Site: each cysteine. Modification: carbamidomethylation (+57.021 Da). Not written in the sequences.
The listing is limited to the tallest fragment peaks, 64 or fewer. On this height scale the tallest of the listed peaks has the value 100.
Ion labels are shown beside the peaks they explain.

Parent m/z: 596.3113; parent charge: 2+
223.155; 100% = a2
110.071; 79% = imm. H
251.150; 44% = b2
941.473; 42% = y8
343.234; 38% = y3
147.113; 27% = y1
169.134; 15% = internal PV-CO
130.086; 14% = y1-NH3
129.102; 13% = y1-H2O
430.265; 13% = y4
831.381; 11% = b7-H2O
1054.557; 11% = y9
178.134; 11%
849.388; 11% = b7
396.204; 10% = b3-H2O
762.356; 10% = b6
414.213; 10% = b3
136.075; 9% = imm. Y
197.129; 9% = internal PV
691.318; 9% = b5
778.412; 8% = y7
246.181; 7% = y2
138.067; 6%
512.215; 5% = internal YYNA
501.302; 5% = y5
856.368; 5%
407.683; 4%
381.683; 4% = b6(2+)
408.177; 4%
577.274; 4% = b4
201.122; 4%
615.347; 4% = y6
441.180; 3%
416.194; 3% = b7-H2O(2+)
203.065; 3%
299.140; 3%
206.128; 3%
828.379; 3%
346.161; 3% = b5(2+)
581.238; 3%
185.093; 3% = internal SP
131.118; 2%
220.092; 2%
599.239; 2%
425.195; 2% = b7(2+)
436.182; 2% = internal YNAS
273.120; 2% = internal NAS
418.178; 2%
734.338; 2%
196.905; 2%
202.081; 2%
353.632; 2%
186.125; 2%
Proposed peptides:
  HIYYNASPVK - 0.99
Modifications: none; Elemental formula: C56H82N14O15; Monoisotopic mass: 1190.6084 Da; Intensity explained: 88%; Species: Plasmodium falciparum; Observed mass: 1190.608 Da; Order not fixed by the main ion series: none

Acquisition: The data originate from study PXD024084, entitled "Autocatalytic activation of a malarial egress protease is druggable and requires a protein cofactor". The sample is from Plasmodium falciparum 3D7. Sample conditions: material: schizonts (in human erythrocytes); extract: anti-HA immunoprecipitate, SDS-PAGE gel band; fraction: gel band J. The proteins underwent trypsin digestion. Instrument: Orbitrap Fusion Lumos, HCD.